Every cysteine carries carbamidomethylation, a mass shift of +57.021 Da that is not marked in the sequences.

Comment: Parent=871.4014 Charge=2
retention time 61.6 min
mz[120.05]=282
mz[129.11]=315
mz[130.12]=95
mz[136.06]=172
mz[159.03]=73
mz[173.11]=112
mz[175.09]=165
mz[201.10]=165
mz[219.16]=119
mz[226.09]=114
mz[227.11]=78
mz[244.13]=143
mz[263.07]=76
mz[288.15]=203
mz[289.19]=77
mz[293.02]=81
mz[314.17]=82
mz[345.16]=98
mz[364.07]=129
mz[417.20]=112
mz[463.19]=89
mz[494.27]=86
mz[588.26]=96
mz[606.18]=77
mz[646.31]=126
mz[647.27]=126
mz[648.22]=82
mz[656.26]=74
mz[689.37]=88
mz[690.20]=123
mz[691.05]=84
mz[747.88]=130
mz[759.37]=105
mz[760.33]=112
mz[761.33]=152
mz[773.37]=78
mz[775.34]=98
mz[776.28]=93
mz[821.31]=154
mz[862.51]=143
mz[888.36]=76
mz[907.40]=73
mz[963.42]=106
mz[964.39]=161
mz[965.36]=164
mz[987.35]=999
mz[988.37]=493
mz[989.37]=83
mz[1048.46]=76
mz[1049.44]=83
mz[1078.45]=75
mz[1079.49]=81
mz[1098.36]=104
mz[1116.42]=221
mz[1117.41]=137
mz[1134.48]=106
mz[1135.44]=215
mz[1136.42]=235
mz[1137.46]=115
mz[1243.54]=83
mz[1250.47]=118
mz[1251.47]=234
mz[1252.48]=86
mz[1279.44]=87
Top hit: VTFDYEPEQTDELR
Est. probability: 99%
Modified residues: none
Calculated mass: 1740.7843 Da
Precursor mass error: +2.3 ppm
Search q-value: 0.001
Protein: SH3 domain-containing protein (A0A913WQF3)
Position in protein: 7-20
Organism: Exaiptasia diaphana
Stretches of unproven order: V1-T2, F3-D4, P7-E8, Q9-D11
Peak assignments: y8 (987.35), y8 M+1 (988.37), immonium F (120.05), y9 (1116.42), y2 (288.15), immonium Y (136.06), b2 (201.10), y1 (175.09), y6 (761.33), prec-H2O++ (862.51), y9 M+1 (1117.41), a2 (173.11), y3 (417.20), b8-H2O (963.42), b4 (463.19), y10 (1279.44), y8++ (494.27)

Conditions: Species sampled: Exaiptasia diaphana. Enzyme: trypsin. The instrument in this experiment was Orbitrap Fusion Lumos; ions were fragmented by HCD. Low-resolution MS/MS; allow 0.5 m/z on fragment masses.